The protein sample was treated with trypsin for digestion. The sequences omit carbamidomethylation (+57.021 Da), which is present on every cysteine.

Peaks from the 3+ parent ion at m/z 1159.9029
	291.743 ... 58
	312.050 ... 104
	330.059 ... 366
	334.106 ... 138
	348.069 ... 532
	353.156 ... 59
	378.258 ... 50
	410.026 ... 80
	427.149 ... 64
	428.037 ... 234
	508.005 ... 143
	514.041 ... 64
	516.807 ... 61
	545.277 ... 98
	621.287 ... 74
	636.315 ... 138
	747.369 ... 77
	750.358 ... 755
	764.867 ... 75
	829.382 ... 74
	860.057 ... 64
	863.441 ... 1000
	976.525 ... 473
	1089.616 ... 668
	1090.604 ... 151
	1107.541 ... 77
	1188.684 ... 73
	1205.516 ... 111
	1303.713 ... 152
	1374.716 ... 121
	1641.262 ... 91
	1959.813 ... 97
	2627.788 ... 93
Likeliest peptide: M(+15.99)ADLLDATHGYQLTEVAEEADVLLLNTCSIR - 90%
Molecular formula: C148H241N39O53S2; Precursor error: +1.9 ppm; Neutral mass: 3476.687 Da
Peak assignments: 636.315: y(5)+; 750.358: y(6)+; 863.441: y(7)+; 976.525: y(8)+; 1089.616: y(9)+; 1188.684: y(10)+; 1303.713: y(11)+; 1374.716: y(12)+; 334.106: b(3)+; 829.382: b(8)-H2O+; 764.867: b(14)-H2O++